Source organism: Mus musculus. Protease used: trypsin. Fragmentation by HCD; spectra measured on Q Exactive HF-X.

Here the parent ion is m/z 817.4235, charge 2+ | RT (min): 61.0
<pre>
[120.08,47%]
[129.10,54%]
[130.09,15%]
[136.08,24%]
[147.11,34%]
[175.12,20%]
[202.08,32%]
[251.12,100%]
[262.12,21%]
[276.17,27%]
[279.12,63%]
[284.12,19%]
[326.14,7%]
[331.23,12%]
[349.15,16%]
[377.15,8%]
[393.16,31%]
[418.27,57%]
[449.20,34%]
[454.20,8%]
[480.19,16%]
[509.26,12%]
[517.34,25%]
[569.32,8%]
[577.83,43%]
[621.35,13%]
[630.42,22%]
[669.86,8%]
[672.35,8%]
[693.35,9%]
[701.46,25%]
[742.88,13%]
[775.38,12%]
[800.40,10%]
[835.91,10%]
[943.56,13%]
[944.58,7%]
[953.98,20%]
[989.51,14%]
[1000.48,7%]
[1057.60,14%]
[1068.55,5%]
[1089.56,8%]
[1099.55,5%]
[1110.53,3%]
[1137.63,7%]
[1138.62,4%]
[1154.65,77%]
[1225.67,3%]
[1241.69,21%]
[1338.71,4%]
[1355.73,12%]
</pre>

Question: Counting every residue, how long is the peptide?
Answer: Number of residues: 15.

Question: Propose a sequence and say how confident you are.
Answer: MFNSPNNQALVSALK
Assignment confidence: almost certain
Runners-up: none in contention

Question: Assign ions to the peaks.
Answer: y1 (147.11), y3 (331.23), y4 (418.27), y5 (517.34), y6 (630.42), y7 (701.46), y9 (943.56), y10 (1057.60), y11 (1154.65), y11^2 (577.83), y12 (1241.69), y13 (1355.73), b2 (279.12), b3 (393.16), b4 (480.19), y1-H2O (129.10), y1-NH3 (130.09), y11-NH3 (1137.63), y13-NH3^2 (669.86), a2 (251.12), NS internal (202.08), FN internal (262.12), PNN internal (326.14), FNS internal (349.15), PNNQ internal (454.20), immonium F (120.08)

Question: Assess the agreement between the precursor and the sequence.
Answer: m/z calculated: 817.4220. Resulting error: +1.9 ppm.

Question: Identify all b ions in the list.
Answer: b2, b3 and b4.